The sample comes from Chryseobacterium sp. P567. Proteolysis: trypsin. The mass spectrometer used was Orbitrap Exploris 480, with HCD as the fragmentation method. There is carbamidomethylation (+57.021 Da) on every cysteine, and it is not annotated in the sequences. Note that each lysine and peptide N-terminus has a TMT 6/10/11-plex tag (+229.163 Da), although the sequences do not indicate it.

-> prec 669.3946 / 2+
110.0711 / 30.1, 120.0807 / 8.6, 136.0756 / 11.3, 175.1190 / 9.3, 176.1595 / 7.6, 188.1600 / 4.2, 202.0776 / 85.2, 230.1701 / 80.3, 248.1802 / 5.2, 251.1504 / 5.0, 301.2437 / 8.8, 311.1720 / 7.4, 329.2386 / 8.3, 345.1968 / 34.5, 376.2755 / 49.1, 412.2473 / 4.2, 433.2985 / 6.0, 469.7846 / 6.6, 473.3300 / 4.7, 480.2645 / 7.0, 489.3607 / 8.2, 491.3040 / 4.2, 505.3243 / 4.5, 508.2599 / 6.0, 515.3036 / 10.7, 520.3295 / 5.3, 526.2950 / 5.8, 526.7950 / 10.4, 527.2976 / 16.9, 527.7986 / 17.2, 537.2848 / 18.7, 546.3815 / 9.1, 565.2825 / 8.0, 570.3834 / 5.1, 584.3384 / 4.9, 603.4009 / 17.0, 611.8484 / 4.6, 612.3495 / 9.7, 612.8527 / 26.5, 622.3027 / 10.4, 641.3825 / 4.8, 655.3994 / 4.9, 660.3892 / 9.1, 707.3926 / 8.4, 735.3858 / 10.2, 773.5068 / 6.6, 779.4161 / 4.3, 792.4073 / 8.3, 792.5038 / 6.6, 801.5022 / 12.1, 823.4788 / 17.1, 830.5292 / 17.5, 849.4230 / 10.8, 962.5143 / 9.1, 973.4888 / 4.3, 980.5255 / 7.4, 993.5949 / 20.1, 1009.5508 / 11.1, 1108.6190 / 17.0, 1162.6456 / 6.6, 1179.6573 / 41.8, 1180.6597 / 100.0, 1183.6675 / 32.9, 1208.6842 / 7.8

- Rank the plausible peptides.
  DYGGLGGLK [near certain, 99%]

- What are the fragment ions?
  136.0756 = imm(Y); 230.1701 = cleaved tag; 345.1968 = b1; 376.2755 = y1; 480.2645 = a2; 489.3607 = y2; 508.2599 = b2; 537.2848 = a3; 546.3815 = y3; 565.2825 = b3; 603.4009 = y4; 622.3027 = b4; 660.3892 = precursor-H2O^2; 707.3926 = a5; 735.3858 = b5; 773.5068 = y6; 792.4073 = b6; 830.5292 = y7; 849.4230 = b7; 962.5143 = b8; 993.5949 = y8

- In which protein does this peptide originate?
  TonB-dependent receptor (EU348_12575, A0A411DNN0, Chryseobacterium indologenes), residues 86 to 94.

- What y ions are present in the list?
  y1, y2, y3, y4, y6, y7 and y8.

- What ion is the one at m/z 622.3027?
  mz=622.3027; ion=b4; description=the first 4 residues (DYGG), charge 1+

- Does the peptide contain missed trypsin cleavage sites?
  None present.